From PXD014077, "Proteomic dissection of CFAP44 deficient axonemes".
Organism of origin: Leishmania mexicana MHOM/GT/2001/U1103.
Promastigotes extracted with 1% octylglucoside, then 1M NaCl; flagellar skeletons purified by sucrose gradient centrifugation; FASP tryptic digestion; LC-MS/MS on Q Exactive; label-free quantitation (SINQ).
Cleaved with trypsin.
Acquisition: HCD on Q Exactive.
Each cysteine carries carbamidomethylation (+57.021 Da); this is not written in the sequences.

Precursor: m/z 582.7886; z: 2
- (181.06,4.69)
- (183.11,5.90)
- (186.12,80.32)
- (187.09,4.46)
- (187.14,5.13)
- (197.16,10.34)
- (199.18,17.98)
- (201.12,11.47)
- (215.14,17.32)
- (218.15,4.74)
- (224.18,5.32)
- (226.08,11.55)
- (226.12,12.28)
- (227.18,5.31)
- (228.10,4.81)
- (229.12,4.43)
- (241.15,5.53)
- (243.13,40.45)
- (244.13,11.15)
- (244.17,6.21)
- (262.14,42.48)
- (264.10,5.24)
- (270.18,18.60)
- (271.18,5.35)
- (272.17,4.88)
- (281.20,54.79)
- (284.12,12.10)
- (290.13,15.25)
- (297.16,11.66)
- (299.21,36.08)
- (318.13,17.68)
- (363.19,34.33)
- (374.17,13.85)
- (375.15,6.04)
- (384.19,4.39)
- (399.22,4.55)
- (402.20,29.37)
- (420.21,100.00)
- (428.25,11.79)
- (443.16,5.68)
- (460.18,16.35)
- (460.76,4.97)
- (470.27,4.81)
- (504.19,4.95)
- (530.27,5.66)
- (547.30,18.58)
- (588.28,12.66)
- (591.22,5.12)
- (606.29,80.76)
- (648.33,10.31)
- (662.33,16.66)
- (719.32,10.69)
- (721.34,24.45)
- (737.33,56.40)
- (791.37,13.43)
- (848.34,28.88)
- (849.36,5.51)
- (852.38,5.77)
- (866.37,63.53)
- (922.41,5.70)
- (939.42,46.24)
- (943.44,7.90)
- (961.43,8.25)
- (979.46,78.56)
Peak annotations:
262.14 y(2)+
363.19 y(3)+
420.21 y(4)+
606.29 y(5)+
737.33 y(6)+
866.37 y(7)+
979.46 y(8)+
186.12 b(2)+
299.21 b(3)+
428.25 b(4)+
244.13 y(2)-H2O+
402.20 y(4)-H2O+
588.28 y(5)-H2O+
719.32 y(6)-H2O+
961.43 y(8)-H2O+
281.20 b(3)-H2O+
215.14 internal LE-CO
243.13 internal LE
290.13 internal MW-CO
318.13 internal MW
374.17 internal LEM
375.15 internal MWG
460.18 internal WGTD
504.19 internal EMWG
Candidate: GKLEMWGTDK 99%
Molecular formula: C51H81N13O16S; Monoisotopic mass: 1163.5645 Da; Precursor error: -1.6 ppm; Share of listed intensity explained: 68%; Cleavages seen: 7 of 9; Protein: MORN repeat-containing protein 3 (LMXM_31_0420, E9B2G3); Protein positions: 421-430; Species: Leishmania mexicana; Precursor neutral mass: 1163.563 Da; Order not shown by the fragments: G1-K2, D9-K10